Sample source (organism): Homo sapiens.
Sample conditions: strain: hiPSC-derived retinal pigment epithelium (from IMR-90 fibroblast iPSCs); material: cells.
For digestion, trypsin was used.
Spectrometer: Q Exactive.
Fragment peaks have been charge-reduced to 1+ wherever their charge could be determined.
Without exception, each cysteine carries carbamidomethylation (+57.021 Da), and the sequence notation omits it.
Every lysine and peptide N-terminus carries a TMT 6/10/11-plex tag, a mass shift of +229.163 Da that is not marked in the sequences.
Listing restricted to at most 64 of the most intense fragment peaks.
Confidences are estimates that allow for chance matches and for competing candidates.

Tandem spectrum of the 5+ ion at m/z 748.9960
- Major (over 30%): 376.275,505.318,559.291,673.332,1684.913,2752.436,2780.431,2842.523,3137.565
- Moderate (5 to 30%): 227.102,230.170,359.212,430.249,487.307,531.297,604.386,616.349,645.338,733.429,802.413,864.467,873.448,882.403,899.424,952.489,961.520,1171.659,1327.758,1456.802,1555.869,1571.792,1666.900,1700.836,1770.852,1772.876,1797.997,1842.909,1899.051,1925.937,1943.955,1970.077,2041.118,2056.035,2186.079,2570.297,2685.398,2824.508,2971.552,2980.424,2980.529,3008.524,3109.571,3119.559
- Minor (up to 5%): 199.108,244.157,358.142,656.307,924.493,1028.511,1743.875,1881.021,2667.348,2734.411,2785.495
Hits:
* EAENPEGEEKEAATLEVERPLPMEVEK (almost certain)
Calculated monoisotopic mass: 3739.9435 Da
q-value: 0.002
Protein match: Hepatoma-derived growth factor (HDGF, P51858)
Precursor neutral mass: 3739.944 Da
What each peak is: internal PE-CO (199.108); internal PE (227.102); intact tag (230.170); y2-H2O++ (244.157); internal PME (358.142); b1+ (359.212); y1+ (376.275); b2+ (430.249); y2-H2O+ (487.307); y2+ (505.318); a3+ (531.297); b3+ (559.291); y3+ (604.386); internal EEK (616.349); a4+ (645.338); b4-NH3+ (656.307); b4+ (673.332); y4+ (733.429); y5+ (864.467); b6-NH3+ (882.403); b6+ (899.424); y6+ (961.520); y8+ (1171.659); y9+ (1327.758); y10+ (1456.802); y11+ (1555.869); b10+ (1571.792); y12-H2O+ (1666.900); y12+ (1684.913); b11+ (1700.836); y13+ (1797.997); b13+ (1842.909); y14-H2O+ (1881.021); y14+ (1899.051); b14-H2O+ (1925.937); b14+ (1943.955); y15+ (1970.077); y16+ (2041.118); b16+ (2186.079); b19+ (2570.297); b20+ (2667.348); a21+ (2752.436); b21+ (2780.431); y20+ (2785.495); y21-H2O+ (2824.508); y21+ (2842.523); y22+ (2971.552); a23+ (2980.529); b23+ (3008.524); a24+ (3109.571); b24-H2O+ (3119.559); b24+ (3137.565)